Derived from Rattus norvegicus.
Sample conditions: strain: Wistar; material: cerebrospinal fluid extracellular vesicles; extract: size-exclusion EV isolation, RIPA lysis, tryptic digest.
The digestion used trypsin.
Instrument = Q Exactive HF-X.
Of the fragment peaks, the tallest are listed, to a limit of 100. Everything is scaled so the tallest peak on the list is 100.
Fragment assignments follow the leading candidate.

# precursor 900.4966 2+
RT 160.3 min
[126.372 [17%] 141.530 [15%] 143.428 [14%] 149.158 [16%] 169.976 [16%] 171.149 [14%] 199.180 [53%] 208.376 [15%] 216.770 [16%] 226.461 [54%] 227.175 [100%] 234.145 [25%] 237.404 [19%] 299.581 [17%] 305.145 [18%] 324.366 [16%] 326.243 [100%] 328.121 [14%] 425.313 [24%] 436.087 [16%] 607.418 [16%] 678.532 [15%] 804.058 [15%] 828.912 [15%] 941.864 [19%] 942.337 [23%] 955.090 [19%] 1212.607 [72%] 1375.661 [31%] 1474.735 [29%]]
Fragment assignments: 234.145 = y2 +SK; 1212.607 = y9; 1375.661 = y10 +Y; 1474.735 = y11 +V; 227.175 = b2 +LL; 326.243 = b3 +V; 425.313 = b4 +V; 199.180 = a2
Proposed sequence: LLVVYPWTQRYFSK
Chance of being right: 0.90
Mods: none
Molecular formula: C89H130N20O20
Calculated mass: 1798.9770 Da
Mass error: +0.9 ppm
Matched intensity: 52%
Bonds covered: 5 of 13
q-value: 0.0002
From protein: Hemoglobin subunit beta-2 (P11517)
Residues: 32-45
Observed mass: 1798.979 Da